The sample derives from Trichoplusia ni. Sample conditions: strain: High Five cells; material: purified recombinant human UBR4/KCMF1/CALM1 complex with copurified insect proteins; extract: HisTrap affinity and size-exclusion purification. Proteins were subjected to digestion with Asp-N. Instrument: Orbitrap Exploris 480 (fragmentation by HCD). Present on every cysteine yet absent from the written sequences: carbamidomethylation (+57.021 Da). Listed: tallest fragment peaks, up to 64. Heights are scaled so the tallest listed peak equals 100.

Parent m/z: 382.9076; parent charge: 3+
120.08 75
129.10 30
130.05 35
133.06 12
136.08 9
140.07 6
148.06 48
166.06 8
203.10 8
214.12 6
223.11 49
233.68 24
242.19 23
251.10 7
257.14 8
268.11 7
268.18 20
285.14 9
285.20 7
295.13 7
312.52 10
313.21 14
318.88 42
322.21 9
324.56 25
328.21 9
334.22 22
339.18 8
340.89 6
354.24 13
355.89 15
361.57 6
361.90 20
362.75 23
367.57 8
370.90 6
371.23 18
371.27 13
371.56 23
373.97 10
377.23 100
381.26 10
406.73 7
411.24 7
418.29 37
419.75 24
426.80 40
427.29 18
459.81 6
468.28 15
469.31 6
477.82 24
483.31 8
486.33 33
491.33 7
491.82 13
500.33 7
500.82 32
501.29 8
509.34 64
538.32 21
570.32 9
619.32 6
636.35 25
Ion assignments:
| m/z | ion |
|---|---|
| 148.06 | y1 |
| 295.13 | y2 |
| 636.35 | y5 |
| 285.20 | b2 |
| 362.75 | b6 2+ |
| 426.80 | b7 2+ |
| 500.33 | b8 2+ |
| 130.05 | y1-H2O |
| 619.32 | y5-NH3 |
| 501.29 | y8-NH3 2+ |
| 268.18 | b2-NH3 |
| 381.26 | b3-NH3 |
| 354.24 | b6-NH3 2+ |
| 418.29 | b7-NH3 2+ |
| 491.33 | b8-H2O 2+ |
| 491.82 | b8-NH3 2+ |
| 377.23 | p-NH3 3+ |
| 120.08 | Imm-F |
Matches:
- KRLIGRKFE (prob. 0.99)
Molecular formula: C52H91N17O12
Cleavages seen: 5 of 8
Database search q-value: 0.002
Precursor neutral mass: 1145.701 Da
Cleavage: one end was not made by the enzyme